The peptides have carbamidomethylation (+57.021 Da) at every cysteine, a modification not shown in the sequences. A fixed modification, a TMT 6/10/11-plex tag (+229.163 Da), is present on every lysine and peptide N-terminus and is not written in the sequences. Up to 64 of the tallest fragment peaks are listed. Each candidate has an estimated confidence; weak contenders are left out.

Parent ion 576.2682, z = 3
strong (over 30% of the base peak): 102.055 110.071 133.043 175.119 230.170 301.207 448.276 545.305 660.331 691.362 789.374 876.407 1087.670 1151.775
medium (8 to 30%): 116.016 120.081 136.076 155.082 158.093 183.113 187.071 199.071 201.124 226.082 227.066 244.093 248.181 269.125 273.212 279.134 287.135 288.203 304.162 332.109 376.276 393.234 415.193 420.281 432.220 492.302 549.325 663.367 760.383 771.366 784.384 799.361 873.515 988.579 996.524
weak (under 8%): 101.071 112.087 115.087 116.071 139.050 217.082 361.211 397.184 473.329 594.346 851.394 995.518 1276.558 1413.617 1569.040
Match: AFENCSEDLQER (99%)
Mods: only the fixed ones
Elemental formula: C68[13C]4H112N19[15N]O27S
Monoisotopic mass: 1725.7831 Da
Error: -0.2 ppm
Backbone bonds with an ion: 10 of 11
Organism: Homo sapiens
Precursor neutral mass: 1725.783 Da
Order not shown by the fragments: E3-N4
Marked peaks: 101.071 (Q immonium), 102.055 (E immonium), 112.087 (R-NH3 immonium), 120.081 (F immonium), 133.043 (C(cam) immonium), 158.093 (y1-NH3), 175.119 (y1), 199.071 (internal-SE-H2O), 217.082 (internal-SE), 226.082 (internal-EN-H2O), 230.170 (whole tag), 244.093 (internal-EN), 273.212 (a1), 287.135 (y2-NH3), 301.207 (b1), 304.162 (y2), 332.109 (internal-SED), 415.193 (y3-NH3), 420.281 (a2), 432.220 (y3), 448.276 (b2), 545.305 (y4), 549.325 (a3), 660.331 (y5), 663.367 (a4), 691.362 (b4), 771.366 (y6-H2O), 789.374 (y6), 851.394 (b5), 876.407 (y7)

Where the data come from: The material is from Homo sapiens. Conditions of this sample: material: esophageal biopsy; multiplexed: Barrett's esophagus, paired adjacent normal and non-Barrett's control biopsies. Digestion was done with trypsin. Instrument | Q Exactive HF-X. Charge deconvolution was applied to those fragments whose charge was readable.